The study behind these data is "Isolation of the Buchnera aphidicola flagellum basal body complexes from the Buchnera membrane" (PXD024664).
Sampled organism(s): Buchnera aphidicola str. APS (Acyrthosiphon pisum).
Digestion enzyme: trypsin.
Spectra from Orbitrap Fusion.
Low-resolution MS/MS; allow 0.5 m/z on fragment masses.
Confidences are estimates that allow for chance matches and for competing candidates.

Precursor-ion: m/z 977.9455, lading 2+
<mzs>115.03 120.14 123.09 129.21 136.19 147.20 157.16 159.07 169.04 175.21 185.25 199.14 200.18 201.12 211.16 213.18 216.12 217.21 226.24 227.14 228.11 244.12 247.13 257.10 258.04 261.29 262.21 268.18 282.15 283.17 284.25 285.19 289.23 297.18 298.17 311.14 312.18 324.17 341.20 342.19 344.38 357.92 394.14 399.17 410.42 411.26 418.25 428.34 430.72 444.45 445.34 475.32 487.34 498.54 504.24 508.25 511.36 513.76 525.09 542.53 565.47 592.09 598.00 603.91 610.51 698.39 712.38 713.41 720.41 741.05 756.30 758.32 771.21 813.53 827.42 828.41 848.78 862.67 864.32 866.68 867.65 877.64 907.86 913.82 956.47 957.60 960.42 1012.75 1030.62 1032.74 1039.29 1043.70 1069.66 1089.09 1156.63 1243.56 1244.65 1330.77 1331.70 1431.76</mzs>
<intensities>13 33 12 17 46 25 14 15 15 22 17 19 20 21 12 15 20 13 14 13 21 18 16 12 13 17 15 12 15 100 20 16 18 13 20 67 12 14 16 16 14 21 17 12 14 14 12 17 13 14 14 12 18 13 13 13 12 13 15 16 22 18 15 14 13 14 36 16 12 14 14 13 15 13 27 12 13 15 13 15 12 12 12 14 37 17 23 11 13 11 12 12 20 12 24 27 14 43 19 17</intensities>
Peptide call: YFVNTSSSIEDFFENR
Probability correct: 99%
Molecular formula: C88H123N21O30
Monoisotopic mass: 1953.8745 Da
Error: +1.0 ppm
Share of listed intensity explained: 32%
Bond coverage: 11 of 15
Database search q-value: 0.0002
From protein: Methionine--tRNA ligase (metG, P57210)
Residues the ladder does not order: Y1-F2, V3-N4, D11-F12
Annotation: 175.21 y1; 289.23 y2; 418.25 y3; 565.47 y4; 827.42 y6; 956.47 y7; 1069.66 y8; 1156.63 y9; 1330.77 y11; 1431.76 y12; 311.14 b2; 157.16 y1-H2O; 283.17 a2; 712.38 y5 or b6; 1243.56 y10 or b11; 120.14 imm. F; 828.41 y6 isotope; 957.60 y7 isotope; 1331.70 y11 isotope